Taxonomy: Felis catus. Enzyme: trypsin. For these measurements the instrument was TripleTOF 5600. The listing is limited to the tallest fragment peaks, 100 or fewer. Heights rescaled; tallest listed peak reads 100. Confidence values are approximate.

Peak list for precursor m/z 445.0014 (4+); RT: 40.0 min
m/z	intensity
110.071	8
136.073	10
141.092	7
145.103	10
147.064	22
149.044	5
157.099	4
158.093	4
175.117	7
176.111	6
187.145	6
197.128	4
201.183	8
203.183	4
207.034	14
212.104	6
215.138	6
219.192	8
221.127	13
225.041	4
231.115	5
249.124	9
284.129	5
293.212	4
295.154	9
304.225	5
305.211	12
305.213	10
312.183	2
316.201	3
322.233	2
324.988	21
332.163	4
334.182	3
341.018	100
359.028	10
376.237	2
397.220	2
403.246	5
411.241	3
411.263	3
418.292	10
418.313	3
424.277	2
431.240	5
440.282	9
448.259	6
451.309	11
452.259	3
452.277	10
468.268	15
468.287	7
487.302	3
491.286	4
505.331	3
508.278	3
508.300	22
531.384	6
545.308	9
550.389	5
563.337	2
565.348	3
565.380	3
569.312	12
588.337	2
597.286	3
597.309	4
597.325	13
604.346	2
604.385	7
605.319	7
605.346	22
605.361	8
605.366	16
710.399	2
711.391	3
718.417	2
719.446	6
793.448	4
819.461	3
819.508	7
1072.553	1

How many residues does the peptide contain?
Length: 12 residues.

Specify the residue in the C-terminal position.
Arginine, symbol R.

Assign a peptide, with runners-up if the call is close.
[+304.2054]-YEITFTLPPVHR - near certain

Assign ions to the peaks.
175.117 is y1, 312.183 is y2, 411.241 is y3, 508.300 is y4, 605.346 is y5, 718.417 is y6, 468.268 is b1, 597.325 is b2, 710.399 is b3, 158.093 is y1-NH3, 295.154 is y2-NH3, 588.337 is y5-NH3, 793.448 is b4-H2O, 440.282 is a1, 569.312 is a2, 110.071 is imm. H, 136.073 is imm. Y, 305.211 is cleaved tag

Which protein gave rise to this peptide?
Adipose-secreted signaling protein (C20orf27, A0ABI8AJY1), residues 87 to 98.